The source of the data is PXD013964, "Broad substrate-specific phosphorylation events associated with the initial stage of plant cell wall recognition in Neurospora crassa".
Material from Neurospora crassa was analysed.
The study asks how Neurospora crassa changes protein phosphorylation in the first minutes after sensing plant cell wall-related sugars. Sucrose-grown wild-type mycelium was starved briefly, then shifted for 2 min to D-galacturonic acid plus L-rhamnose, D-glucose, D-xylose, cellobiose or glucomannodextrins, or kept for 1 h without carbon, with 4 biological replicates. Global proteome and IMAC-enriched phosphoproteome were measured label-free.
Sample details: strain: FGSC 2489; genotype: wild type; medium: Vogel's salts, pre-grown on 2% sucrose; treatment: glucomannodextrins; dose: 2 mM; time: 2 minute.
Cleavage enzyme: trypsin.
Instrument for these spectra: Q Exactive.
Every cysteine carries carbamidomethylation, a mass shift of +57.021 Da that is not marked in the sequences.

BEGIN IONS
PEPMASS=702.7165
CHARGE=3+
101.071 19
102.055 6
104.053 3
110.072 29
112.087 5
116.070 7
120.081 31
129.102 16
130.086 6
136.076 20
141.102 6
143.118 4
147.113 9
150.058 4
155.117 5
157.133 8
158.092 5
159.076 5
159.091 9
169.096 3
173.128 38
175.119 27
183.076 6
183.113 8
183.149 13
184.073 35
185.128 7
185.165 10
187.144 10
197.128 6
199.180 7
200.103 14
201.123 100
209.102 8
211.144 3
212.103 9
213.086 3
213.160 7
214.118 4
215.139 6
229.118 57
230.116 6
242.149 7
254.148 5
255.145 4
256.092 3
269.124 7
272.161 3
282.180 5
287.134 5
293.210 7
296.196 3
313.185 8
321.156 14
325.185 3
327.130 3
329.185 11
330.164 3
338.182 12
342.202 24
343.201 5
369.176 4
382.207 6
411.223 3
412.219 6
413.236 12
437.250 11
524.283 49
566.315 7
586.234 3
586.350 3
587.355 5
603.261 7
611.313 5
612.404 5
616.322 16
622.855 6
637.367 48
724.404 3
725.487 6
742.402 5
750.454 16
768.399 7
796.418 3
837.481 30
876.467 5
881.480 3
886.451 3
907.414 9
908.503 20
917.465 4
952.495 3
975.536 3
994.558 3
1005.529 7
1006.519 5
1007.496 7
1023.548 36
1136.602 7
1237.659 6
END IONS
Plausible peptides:
- DIIAQSLQTLDASLLSVYR | 99%
Mods: none
Theoretical neutral mass: 2105.1368 Da
Error: -4.3 ppm
From protein: Mediator of RNA polymerase II transcription subunit 10 (nut2, Q7RXK7)
Residues: 65-83
Measured neutral mass: 2105.128 Da
Residues whose order the peaks leave open: D1-I2, Q5-L10, D11-A12
Peaks accounted for: {"a2+": 201.123, "b2+": 229.118, "y4+": 524.283, "y5+": 637.367, "y9+": 1023.548, "y7+": 837.481, "y1+": 175.119, "b3+": 342.202, "Imm-Y": 136.076, "Imm-Q": 101.071, "y6+": 750.454, "AQ internal": 200.103, "y2-NH3+": 321.156, "y2+": 338.182, "b4+": 413.236, "y3+": 437.250, "TL-CO internal": 187.144, "IA-CO internal": 157.133, "IAQ internal": 313.185, "y9-H2O+": 1005.529, "LQ internal": 242.149, "IA internal": 185.128, "AQS-H2O internal": 269.124, "TL internal": 215.139, "TL-H2O internal": 197.128, "Imm-R-NH3": 112.087, "y9-NH3+": 1006.519, "AS internal": 159.076, "AQS internal": 287.134, "ASL-H2O internal": 254.148, "y1-NH3+": 158.092, "TLD internal": 330.164, "ASL internal": 272.161}